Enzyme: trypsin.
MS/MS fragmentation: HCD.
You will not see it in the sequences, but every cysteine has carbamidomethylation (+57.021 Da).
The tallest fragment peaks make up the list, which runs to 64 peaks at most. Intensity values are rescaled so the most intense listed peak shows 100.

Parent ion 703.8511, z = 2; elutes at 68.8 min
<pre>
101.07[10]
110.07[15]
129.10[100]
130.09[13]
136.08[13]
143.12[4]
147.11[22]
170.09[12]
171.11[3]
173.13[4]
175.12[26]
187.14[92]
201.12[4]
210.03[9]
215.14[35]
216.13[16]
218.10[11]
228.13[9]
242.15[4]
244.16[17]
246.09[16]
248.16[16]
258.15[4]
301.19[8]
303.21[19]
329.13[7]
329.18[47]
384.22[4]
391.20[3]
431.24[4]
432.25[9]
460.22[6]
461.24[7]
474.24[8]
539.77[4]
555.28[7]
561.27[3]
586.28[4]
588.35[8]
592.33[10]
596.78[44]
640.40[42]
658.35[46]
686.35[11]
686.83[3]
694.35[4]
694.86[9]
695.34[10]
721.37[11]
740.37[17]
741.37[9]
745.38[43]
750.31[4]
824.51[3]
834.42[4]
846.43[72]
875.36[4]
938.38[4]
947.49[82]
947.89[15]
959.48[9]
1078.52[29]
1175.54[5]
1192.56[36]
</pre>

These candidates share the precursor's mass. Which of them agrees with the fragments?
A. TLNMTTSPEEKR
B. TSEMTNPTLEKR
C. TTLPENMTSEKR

Best fit: A

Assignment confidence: confident, 99%
Peak assignments: 175.12 -> y1, 187.14 -> a2, 215.14 -> b2, 218.10 -> int NM-CO, 228.13 -> int LN, 246.09 -> int NM, 258.15 -> int EK, 301.19 -> a3, 303.21 -> y2, 329.18 -> b3, 432.25 -> y3, 460.22 -> b4, 474.24 -> y8++, 539.77 -> y9++, 561.27 -> b5, 596.78 -> y10++, 658.35 -> y5, 695.34 -> prec-NH3++, 745.38 -> y6, 846.43 -> y7, 1078.52 -> y9, 1175.54 -> y10-NH3, 1192.56 -> y10